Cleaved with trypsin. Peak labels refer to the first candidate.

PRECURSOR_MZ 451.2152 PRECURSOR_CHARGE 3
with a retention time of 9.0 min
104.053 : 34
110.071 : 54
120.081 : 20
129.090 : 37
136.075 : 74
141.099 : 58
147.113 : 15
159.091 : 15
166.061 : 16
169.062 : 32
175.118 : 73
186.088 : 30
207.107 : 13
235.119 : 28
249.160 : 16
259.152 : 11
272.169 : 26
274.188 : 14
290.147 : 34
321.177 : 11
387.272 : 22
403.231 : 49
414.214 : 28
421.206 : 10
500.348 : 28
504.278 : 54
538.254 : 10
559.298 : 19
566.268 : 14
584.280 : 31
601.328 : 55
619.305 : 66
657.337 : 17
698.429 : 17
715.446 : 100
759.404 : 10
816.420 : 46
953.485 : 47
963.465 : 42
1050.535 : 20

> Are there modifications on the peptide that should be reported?
No.

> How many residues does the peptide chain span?
It has 11 residues.

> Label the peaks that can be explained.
[(175.118, "y1"), (290.147, "y2"), (403.231, "y3"), (504.278, "y4"), (619.305, "y5"), (414.214, "b3"), (584.280, "b5-H2O"), (249.160, "a2"), (104.053, "M immonium"), (110.071, "H immonium"), (136.075, "Y immonium")]

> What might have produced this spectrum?
YIHSTMDTLDR
Confidence: confident

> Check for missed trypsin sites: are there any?
None.

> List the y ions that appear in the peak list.
y1, y2, y3, y4 and y5.

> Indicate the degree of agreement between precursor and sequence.
The error is 0.0 ppm relative to the theoretical m/z of 451.2152.

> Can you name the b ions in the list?
b3.